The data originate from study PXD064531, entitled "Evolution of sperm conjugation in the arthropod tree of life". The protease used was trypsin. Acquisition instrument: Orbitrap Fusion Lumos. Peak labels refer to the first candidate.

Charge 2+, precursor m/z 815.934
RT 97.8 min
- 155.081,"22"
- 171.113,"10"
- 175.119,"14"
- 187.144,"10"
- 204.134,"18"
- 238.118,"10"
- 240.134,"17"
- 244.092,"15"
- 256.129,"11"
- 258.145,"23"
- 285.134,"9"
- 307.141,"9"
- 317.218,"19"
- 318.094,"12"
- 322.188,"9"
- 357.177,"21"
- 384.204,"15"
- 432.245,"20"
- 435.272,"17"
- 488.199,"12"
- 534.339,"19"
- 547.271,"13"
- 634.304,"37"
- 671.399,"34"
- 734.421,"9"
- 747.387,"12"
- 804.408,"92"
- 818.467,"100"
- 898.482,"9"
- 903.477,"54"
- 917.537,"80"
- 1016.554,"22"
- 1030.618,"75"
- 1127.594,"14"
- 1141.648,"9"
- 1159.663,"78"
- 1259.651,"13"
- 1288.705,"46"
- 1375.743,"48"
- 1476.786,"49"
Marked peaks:
175.119: y1
322.188: y2
435.272: y3
534.339: y4
671.399: y5
818.467: y6
917.537: y7
1030.618: y8
1159.663: y9
1288.705: y10
1375.743: y11
1476.786: y12
155.081: b2
256.129: b3
1141.648: y9-H2O
238.118: b3-H2O
285.134: int. FH
384.204: int. VFH
Proposed peptides:
1. GPTSEELVFHVLFR | confident, 99%
PTMs: none
Calculated monoisotopic mass: 1629.8515 Da
Explained intensity: 58%
Observed mass: 1629.853 Da
Order taken from the database: G1-P2
Probable co-eluting peptide: VGTLDQLVGLSDDLGK (2+), giving y2 204.134, b3 258.145, y3 317.218, y4 432.245, y5 547.271, y6 634.304, y7 747.387, y8 804.408, y9 903.477, y12 1259.651